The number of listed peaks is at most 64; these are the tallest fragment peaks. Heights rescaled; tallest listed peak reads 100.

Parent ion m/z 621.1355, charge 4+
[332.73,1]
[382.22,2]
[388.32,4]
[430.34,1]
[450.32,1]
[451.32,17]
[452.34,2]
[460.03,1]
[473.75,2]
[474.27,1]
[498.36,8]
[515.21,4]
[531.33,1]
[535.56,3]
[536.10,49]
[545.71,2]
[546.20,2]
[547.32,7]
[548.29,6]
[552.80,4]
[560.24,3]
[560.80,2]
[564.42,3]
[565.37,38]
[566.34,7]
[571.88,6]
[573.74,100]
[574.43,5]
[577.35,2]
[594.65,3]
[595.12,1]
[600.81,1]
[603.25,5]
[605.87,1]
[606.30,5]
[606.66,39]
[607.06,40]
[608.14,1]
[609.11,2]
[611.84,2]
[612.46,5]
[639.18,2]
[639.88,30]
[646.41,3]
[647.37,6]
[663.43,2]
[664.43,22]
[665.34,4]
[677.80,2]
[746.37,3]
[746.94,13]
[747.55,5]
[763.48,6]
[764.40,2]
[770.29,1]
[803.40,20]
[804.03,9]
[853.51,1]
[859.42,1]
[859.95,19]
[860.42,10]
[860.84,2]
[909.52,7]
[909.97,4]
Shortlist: {"[TMTpro]-K[TMTpro]GGPGVTTADLLVVNK[TMTpro]": "99%"}
Mods: a TMTpro tag on the N-terminus, a TMTpro tag on K1 and a TMTpro tag on K16
Formula: C93[13C]21H196N22[15N]6O31
Monoisotopic mass: 2480.5148 Da
Explained intensity: 31%
Cleavages seen: 6 of 15
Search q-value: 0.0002
From protein: Urease accessory protein UreG (ureG, A0ABY3WSW3)
Protein positions: 161-176
Order not fixed by the main ion series: K1-D10
Fragment matches:
[332.73,1] <?>
[382.22,2] <?>
[388.32,4] <?>
[430.34,1] <?>
[450.32,1] <?>
[451.32,17] <y1>
[452.34,2] <y1 iso1>
[460.03,1] <?>
[473.75,2] <?>
[474.27,1] <?>
[498.36,8] <?>
[515.21,4] <?>
[531.33,1] <?>
[535.56,3] <?>
[536.10,49] <?>
[545.71,2] <?>
[546.20,2] <?>
[547.32,7] <y2-H2O>
[548.29,6] <?>
[552.80,4] <?>
[560.24,3] <?>
[560.80,2] <?>
[564.42,3] <?>
[565.37,38] <y2>
[566.34,7] <y2 iso1>
[571.88,6] <?>
[573.74,100] <?>
[574.43,5] <?>
[577.35,2] <?>
[594.65,3] <?>
[595.12,1] <?>
[600.81,1] <?>
[603.25,5] <?>
[605.87,1] <?>
[606.30,5] <?>
[606.66,39] <?>
[607.06,40] <?>
[608.14,1] <?>
[609.11,2] <?>
[611.84,2] <?>
[612.46,5] <?>
[639.18,2] <?>
[639.88,30] <?>
[646.41,3] <y3-H2O>
[647.37,6] <y3-NH3>
[663.43,2] <?>
[664.43,22] <y3>
[665.34,4] <y3 iso1>
[677.80,2] <?>
[746.37,3] <?>
[746.94,13] <b10++>
[747.55,5] <?>
[763.48,6] <y4>
[764.40,2] <y4 iso1>
[770.29,1] <?>
[803.40,20] <b11++>
[804.03,9] <?>
[853.51,1] <?>
[859.42,1] <?>
[859.95,19] <b12++>
[860.42,10] <?>
[860.84,2] <?>
[909.52,7] <b13++>
[909.97,4] <?>

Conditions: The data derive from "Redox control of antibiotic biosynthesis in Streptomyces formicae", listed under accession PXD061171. The sample analysed here came from Streptomyces formicae. Sample details: material: whole-cell biomass; medium: SFM agar; time: 5 days growth. Proteolysis was carried out with trypsin. Instrument = Orbitrap Eclipse; fragmentation = CID. MS2 resolution: low (0.5 m/z tolerance).